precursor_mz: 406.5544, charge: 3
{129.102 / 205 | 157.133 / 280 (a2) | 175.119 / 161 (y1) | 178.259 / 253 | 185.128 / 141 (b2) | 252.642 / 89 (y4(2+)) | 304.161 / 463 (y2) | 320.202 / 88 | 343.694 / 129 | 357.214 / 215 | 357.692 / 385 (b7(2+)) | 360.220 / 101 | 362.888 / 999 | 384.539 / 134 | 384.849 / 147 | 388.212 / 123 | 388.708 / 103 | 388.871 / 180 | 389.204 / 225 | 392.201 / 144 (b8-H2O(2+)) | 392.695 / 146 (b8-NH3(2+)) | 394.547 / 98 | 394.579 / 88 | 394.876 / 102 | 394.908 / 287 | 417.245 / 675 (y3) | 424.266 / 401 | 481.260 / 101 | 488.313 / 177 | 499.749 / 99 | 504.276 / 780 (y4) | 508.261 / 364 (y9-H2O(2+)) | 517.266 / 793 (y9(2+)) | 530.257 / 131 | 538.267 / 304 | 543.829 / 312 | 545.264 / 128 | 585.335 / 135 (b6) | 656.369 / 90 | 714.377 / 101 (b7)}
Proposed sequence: ALKGTNESLER (prob. 0.99)
Modifications: none
Chemical formula: C50H88N16O19
Calculated mass: 1216.6412 Da
Precursor error: +0.2 ppm
Backbone bonds with an ion: 6 of 10
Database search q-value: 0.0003
Source protein: Vimentin (VIM, P08670)
Residues: 332-342
Observed mass: 1216.641 Da

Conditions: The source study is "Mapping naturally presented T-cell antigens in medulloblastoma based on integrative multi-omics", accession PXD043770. The sample analysed here came from Homo sapiens. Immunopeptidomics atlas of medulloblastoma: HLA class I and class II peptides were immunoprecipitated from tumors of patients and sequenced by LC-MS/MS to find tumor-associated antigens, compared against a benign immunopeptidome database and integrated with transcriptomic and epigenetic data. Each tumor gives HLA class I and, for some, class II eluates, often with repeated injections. A protease was not used on the sample before the peptides were measured. Instrument = Orbitrap Fusion Lumos; fragmentation = CID.